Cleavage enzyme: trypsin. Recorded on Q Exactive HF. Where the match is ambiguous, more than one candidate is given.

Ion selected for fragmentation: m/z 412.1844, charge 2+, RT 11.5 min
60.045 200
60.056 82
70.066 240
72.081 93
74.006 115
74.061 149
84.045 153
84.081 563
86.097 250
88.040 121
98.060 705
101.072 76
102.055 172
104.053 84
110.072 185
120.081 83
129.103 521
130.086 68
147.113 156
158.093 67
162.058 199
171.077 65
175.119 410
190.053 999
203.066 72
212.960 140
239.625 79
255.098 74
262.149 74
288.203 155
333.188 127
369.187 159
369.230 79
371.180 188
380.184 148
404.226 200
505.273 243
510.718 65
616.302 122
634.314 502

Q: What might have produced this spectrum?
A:
#1 [+42.0106]-M[+15.9949]ETAASR [99%]

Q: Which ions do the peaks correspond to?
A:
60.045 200 imm. S
60.056 82 unassigned
70.066 240 unassigned
72.081 93 unassigned
74.006 115 unassigned
74.061 149 imm. T
84.045 153 imm. E-H2O
84.081 563 unassigned
86.097 250 unassigned
88.040 121 unassigned
98.060 705 unassigned
101.072 76 unassigned
102.055 172 imm. E
104.053 84 imm. M
110.072 185 unassigned
120.081 83 unassigned
129.103 521 unassigned
130.086 68 unassigned
147.113 156 unassigned
158.093 67 y1-NH3
162.058 199 a1
171.077 65 unassigned
175.119 410 y1
190.053 999 b1
203.066 72 unassigned
212.960 140 unassigned
239.625 79 unassigned
255.098 74 b2-CH4SO
262.149 74 y2
288.203 155 unassigned
333.188 127 y3
369.187 159 unassigned
369.230 79 unassigned
371.180 188 unassigned
380.184 148 precursor-CH4SO^2+
404.226 200 y4
505.273 243 y5
510.718 65 unassigned
616.302 122 y6-H2O
634.314 502 y6

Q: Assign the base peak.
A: It is b1 at m/z 190.053: the first residue (M), charge 1+.